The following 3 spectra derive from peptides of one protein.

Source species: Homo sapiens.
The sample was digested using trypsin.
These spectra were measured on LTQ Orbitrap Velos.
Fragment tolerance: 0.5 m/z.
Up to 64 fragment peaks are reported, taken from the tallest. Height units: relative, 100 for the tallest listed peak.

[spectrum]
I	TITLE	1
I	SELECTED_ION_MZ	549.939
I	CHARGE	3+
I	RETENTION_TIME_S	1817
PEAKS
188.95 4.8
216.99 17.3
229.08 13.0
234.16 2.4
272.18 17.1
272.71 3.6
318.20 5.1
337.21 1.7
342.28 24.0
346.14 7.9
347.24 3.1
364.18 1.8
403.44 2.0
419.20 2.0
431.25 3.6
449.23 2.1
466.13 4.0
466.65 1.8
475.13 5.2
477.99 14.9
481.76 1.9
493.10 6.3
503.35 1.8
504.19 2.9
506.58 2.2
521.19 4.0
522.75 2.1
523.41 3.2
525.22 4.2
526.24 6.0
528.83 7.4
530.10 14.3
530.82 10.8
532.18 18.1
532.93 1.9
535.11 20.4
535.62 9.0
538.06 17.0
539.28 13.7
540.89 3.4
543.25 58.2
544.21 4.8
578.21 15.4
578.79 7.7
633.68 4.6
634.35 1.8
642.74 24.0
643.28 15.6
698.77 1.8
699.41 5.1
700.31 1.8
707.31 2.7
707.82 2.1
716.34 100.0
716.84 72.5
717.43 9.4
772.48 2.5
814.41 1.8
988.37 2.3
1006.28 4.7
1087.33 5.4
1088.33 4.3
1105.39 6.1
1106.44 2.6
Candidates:
#1 DTFEGHFDGVPVISK (prob. 0.99)
Ions assigned: 234.16: y2; 543.25: y5; 272.18: y5++; 699.41: y7; 814.41: y8; 578.21: y11++; 642.74: y12++; 716.34: y13++; 477.99: y13+++; 216.99: b2; 493.10: b4; 1006.28: b9; 1105.39: b10; 525.22: y5-H2O; 526.24: y5-NH3; 346.14: b3-H2O; 532.18: b5-H2O; 466.13: b8-H2O++; 988.37: b9-H2O; 1087.33: b10-H2O; 188.95: a2; 544.21: y5 M+1; 700.31: y7 M+1; 1088.33: b10-H2O M+1; 1106.44: b10 M+1

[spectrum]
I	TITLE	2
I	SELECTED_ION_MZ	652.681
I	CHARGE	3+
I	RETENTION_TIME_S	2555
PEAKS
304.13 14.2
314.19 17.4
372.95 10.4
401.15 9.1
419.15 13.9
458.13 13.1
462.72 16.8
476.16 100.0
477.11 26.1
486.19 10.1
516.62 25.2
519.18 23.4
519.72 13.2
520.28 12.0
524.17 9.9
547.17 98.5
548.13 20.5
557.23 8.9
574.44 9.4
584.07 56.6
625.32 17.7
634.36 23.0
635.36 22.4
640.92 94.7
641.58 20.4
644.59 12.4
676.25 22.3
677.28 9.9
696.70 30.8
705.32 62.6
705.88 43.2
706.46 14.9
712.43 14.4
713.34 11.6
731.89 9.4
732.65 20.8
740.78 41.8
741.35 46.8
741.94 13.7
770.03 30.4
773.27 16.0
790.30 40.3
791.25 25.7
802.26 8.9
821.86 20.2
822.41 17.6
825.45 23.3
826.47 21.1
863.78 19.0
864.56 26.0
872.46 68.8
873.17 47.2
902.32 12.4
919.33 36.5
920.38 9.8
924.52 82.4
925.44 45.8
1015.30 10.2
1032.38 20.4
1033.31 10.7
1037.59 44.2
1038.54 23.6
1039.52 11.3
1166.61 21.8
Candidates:
#1 IVTPLTSLVIENEAGDER (prob. 0.99)
Ions assigned: 304.13: y2; 419.15: y3; 476.16: y4; 547.17: y5; 676.25: y6; 790.30: y7; 919.33: y8; 1032.38: y9; 516.62: y9++; 821.86: y15++; 872.46: y16++; 314.19: b3; 625.32: b6; 712.43: b7; 825.45: b8; 924.52: b9; 462.72: b9++; 1037.59: b10; 1166.61: b11; 584.07: b11++; 640.92: b12++; 705.32: b13++; 741.35: b14++; 401.15: y3-H2O; 458.13: y4-H2O; 902.32: y8-NH3; 731.89: b14-H2O++; 773.27: y7-NH3 or y14++; 477.11: y4 M+1; 548.13: y5 M+1; 677.28: y6 M+1; 791.25: y7 M+1; 920.38: y8 M+1; 925.44: b9 M+1; 1033.31: y9 M+1; 1038.54: b10 M+1

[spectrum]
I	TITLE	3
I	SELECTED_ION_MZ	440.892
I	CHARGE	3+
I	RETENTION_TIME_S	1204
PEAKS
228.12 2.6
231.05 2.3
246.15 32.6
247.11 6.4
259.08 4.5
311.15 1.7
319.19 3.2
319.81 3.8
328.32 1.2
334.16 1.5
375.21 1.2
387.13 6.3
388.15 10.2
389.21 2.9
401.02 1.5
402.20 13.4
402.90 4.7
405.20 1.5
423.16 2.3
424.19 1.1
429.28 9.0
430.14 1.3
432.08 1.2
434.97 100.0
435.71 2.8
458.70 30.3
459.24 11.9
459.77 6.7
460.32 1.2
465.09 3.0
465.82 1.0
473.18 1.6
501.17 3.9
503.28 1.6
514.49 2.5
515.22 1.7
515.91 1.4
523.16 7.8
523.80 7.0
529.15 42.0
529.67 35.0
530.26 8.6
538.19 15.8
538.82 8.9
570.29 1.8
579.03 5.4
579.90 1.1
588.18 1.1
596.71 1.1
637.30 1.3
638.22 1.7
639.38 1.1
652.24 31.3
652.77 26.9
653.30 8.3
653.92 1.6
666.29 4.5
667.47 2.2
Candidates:
#1 QFELHYQEVK (prob. 0.99)
Ions assigned: 246.15: y2; 666.29: y5; 402.20: y6++; 458.70: y7++; 538.19: b8++; 228.12: y2-H2O; 259.08: b2-NH3; 387.13: b3-H2O; 388.15: b3-NH3; 434.97: prec-H2O+++; 389.21: b3-NH3 M+1; 667.47: y5 M+1

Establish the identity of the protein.
Inter-alpha-trypsin inhibitor heavy chain H2 (ITIH2, P19823).

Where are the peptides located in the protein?
QFELHYQEVK (178-187), DTFEGHFDGVPVISK (228-242), IVTPLTSLVIENEAGDER (621-638).

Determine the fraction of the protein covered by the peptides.
The coverage comes to 43 of 946 residues, or 5%.